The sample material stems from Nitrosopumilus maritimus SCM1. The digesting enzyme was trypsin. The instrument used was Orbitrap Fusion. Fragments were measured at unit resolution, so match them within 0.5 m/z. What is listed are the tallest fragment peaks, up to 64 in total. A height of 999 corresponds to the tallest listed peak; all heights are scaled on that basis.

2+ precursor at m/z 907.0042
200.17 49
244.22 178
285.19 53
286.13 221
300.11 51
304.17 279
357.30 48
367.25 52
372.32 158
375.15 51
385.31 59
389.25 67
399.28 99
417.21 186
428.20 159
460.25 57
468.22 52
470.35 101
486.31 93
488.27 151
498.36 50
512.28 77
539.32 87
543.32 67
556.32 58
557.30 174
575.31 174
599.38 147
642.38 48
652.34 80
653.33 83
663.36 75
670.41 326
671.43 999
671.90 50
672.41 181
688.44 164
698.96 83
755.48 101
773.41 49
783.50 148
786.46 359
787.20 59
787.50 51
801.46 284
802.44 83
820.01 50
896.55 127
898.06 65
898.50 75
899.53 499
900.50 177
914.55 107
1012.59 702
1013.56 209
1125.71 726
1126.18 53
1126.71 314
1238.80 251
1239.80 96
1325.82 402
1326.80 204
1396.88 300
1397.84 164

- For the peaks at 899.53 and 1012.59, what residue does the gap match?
  Observed difference: 113.06. Matching residue: leucine or isoleucine (L/I). Residue mass: 113.08.

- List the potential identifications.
  1. SSEIASLLIIDPSDKPK: 99%

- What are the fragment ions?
  244.22 y2
372.32 y3
671.43 y6
786.46 y7
899.53 y8
1012.59 y9
1125.71 y10
1238.80 y11
1325.82 y12
663.36 y12 2+
1396.88 y13
698.96 y13 2+
755.48 y14 2+
820.01 y15 2+
304.17 b3
417.21 b4
488.27 b5
575.31 b6
688.44 b7
801.46 b8
914.55 b9
1326.80 b13
556.32 y5-H2O
653.33 y6-H2O
286.13 b3-H2O
399.28 b4-H2O
670.41 b7-H2O
783.50 b8-H2O
896.55 b9-H2O
389.25 a4
460.25 a5
773.41 a8
470.35 y4-NH3 or b5-H2O
557.30 b6-H2O or y5-NH3
898.06 precursor-H2O 2+
802.44 b8 isotope
900.50 y8 isotope
1013.56 y9 isotope
1397.84 y13 isotope

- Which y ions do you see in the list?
  y2, y3, y6, y7, y8, y9, y10, y11, y12, y13, y14 and y15.

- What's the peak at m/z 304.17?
  The m/z 304.17 peak is b3, meaning the first 3 residues (SSE), charge 1+.

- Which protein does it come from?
  Biofilm-associated protein (Nmar_1399, A9A3N3), residues 473 to 489.